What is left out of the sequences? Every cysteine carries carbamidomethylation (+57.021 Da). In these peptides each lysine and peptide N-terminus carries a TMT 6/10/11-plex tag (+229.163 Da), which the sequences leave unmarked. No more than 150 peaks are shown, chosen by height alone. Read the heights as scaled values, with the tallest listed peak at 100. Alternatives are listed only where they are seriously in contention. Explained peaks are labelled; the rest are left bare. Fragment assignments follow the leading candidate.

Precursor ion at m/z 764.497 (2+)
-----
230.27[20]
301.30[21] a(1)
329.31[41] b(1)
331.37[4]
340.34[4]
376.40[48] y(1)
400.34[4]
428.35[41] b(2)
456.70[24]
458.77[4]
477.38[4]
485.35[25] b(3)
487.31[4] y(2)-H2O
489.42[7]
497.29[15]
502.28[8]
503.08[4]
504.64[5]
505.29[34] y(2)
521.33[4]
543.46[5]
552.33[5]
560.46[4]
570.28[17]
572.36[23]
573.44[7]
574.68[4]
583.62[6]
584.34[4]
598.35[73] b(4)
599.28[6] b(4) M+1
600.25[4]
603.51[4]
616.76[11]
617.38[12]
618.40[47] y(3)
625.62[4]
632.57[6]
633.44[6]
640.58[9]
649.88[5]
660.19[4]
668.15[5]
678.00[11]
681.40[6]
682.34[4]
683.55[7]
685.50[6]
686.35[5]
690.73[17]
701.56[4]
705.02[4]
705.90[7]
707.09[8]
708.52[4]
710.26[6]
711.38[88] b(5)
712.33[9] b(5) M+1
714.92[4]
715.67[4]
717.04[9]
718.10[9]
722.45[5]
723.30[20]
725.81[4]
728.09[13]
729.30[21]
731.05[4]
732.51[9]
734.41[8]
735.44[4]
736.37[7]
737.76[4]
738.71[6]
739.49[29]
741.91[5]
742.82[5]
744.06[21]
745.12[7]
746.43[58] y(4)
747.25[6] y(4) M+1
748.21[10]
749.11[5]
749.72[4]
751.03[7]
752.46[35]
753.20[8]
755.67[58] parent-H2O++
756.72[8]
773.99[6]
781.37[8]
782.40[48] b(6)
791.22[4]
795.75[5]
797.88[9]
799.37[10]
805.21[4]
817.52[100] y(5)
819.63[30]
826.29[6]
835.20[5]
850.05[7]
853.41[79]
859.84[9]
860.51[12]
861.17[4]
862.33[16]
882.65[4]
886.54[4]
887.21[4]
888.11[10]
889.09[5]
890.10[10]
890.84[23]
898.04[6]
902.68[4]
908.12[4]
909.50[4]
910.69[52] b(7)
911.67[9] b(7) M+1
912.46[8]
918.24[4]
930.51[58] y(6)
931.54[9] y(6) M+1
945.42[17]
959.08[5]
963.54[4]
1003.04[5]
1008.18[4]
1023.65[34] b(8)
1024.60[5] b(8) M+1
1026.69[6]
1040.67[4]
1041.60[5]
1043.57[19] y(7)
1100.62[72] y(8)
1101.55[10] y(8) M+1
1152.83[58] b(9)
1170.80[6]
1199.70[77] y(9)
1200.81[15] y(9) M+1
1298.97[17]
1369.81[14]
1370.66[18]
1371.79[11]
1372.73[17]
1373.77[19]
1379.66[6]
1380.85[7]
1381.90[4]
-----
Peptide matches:
#1 VVGLLAQLEK | very strong
PTMs: only the fixed ones
Molecular formula: C65[13C]8H128N14[15N]2O18
Theoretical neutral mass: 1526.9802 Da
Intensity explained: 51%
Cleavages seen: 9 of 9
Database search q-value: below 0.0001
From protein: Cytosolic carboxypeptidase 1 (Agtpbp1, Q641K1)
Protein positions: 18-27
Taxon: Mus musculus
Neutral mass: 1526.979 Da
Order not fixed by the main ion series: none

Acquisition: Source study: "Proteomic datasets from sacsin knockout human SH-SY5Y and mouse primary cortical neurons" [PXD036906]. The biological source of the sample is Mus musculus. The digesting enzyme was trypsin. Fragmentation type: CID. Fragment m/z values are accurate only to about 0.5.